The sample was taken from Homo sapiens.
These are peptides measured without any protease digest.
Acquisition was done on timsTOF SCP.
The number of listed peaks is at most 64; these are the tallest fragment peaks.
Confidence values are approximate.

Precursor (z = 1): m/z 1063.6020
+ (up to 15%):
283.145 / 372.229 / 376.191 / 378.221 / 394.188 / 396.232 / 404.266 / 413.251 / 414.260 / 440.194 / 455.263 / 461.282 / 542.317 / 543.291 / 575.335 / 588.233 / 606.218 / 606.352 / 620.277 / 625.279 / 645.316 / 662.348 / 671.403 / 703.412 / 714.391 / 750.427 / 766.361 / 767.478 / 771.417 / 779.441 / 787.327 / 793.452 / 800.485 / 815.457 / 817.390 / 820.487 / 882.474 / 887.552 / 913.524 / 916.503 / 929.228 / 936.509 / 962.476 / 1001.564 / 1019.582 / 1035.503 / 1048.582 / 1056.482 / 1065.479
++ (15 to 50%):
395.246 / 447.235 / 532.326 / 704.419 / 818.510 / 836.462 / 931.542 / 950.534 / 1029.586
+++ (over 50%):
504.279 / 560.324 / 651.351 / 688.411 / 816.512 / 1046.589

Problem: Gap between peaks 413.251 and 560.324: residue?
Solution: The gap equals 147.073 and corresponds to phenylalanine (F), which has a residue mass of 147.068.

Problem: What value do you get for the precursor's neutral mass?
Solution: Evaluating 1 × (m/z − 1.00728) gives 1062.595 Da.

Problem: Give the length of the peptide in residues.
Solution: 9 residues in total.

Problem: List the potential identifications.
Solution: INGKFKKDN (firm, 99%)

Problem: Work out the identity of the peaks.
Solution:
m/z 372.229: internal KKD
m/z 376.191: y3
m/z 395.246: b4-H2O
m/z 396.232: b4-NH3
m/z 404.266: internal KFK
m/z 413.251: b4
m/z 414.260: b4 iso1
m/z 447.235: internal NGKF
m/z 461.282: internal GKFK
m/z 504.279: y4
m/z 532.326: a5
m/z 542.317: b5-H2O
m/z 543.291: b5-NH3
m/z 560.324: b5
m/z 651.351: y5
m/z 671.403: b6-NH3
m/z 688.411: b6
m/z 779.441: y6
m/z 816.512: b7
m/z 836.462: y7
m/z 913.524: b8-H2O
m/z 931.542: b8
m/z 1046.589: p-NH3

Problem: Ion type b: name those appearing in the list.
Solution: b4, b5, b6, b7 and b8.

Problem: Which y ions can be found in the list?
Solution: y3, y4, y5, y6 and y7.